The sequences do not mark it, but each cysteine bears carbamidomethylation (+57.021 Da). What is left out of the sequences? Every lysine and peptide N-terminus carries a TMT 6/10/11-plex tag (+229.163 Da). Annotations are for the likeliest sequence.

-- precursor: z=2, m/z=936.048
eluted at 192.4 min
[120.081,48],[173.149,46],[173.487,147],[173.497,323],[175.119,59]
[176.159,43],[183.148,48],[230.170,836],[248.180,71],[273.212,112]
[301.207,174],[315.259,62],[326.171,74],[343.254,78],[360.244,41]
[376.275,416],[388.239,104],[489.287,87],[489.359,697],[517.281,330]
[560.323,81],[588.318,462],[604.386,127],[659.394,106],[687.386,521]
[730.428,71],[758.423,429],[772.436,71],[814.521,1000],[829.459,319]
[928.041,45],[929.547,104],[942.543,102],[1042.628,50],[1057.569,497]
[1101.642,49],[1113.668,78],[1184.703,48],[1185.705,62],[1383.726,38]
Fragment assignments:
814.521	y5
230.170	intact tag
489.359	y2
687.386	b5
1057.569	b9
588.318	b4
758.423	b6
376.275	y1
517.281	b3
829.459	b7
301.207	b1
604.386	y3
273.212	a1
659.394	a5
929.547	y6
388.239	b2
942.543	b8
489.287	a3
560.323	a4
1113.668	y8
326.171	internal LDP
730.428	a6
1185.705	y9 M+1
1042.628	y7
1184.703	y9
360.244	a2
Sequence: ASEAVAALDPLDLK - 0.99
PTMs: only the fixed ones
Molecular formula: C78[13C]8H145N17[15N]2O26
Theoretical neutral mass: 1870.0817 Da
Bonds covered: 12 of 13
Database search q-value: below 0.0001
Precursor neutral mass: 1870.081 Da
Order not fixed by the main ion series: P10-L11

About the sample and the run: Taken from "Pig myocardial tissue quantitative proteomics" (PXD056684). The sample material stems from Sus scrofa domesticus. The sample: strain: Large White; material: myocardial tissue. Digestion was done with trypsin. Precursors were fragmented using HCD; instrument: Orbitrap Fusion.